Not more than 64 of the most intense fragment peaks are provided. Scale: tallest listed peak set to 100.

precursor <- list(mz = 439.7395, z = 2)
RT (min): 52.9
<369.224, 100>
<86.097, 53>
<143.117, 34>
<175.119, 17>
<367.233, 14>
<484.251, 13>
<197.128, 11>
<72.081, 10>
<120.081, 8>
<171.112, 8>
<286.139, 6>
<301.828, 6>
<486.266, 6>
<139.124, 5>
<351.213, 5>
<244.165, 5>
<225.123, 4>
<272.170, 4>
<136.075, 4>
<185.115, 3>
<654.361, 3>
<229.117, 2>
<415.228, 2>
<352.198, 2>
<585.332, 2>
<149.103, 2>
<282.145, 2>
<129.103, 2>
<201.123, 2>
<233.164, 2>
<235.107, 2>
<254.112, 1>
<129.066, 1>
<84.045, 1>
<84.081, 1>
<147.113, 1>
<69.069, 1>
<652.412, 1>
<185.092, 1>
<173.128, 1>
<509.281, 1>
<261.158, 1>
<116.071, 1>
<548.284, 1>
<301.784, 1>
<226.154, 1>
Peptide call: (-17.03)-QIGIDPPR
ID confidence: high
Modifications: cyclisation to pyroglutamate on the N-terminus; Monoisotopic mass: 877.4658 Da; Cleavages seen: 6 of 7; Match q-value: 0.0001; Protein match: 26S proteasome regulatory subunit 6B homolog (SMACR_03700, A0A8S9A389); Organism: Sordaria macrospora; Precursor neutral mass: 877.464 Da
Ions assigned:
<369.224, 100> (y3)
<86.097, 53> (imm(L/I))
<143.117, 34> (internal-IG-CO)
<175.119, 17> (y1)
<367.233, 14> (?)
<484.251, 13> (y4)
<197.128, 11> (a2)
<72.081, 10> (?)
<120.081, 8> (?)
<171.112, 8> (internal-IG)
<286.139, 6> (internal-GID)
<301.828, 6> (?)
<486.266, 6> (?)
<139.124, 5> (?)
<351.213, 5> (y3-H2O)
<244.165, 5> (?)
<225.123, 4> (b2)
<272.170, 4> (y2)
<136.075, 4> (?)
<185.115, 3> (?)
<654.361, 3> (y6)
<229.117, 2> (internal-ID)
<415.228, 2> (?)
<352.198, 2> (y3-NH3)
<585.332, 2> (?)
<149.103, 2> (?)
<282.145, 2> (b3)
<129.103, 2> (?)
<201.123, 2> (internal-ID-CO)
<233.164, 2> (?)
<235.107, 2> (?)
<254.112, 1> (?)
<129.066, 1> (?)
<84.045, 1> (a1)
<84.081, 1> (?)
<147.113, 1> (?)
<69.069, 1> (?)
<652.412, 1> (?)
<185.092, 1> (?)
<173.128, 1> (?)
<509.281, 1> (?)
<261.158, 1> (?)
<116.071, 1> (?)
<548.284, 1> (?)
<301.784, 1> (?)
<226.154, 1> (?)

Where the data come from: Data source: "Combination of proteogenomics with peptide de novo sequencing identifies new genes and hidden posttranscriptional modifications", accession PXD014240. The biological material was derived from Sordaria macrospora. Digested with trypsin.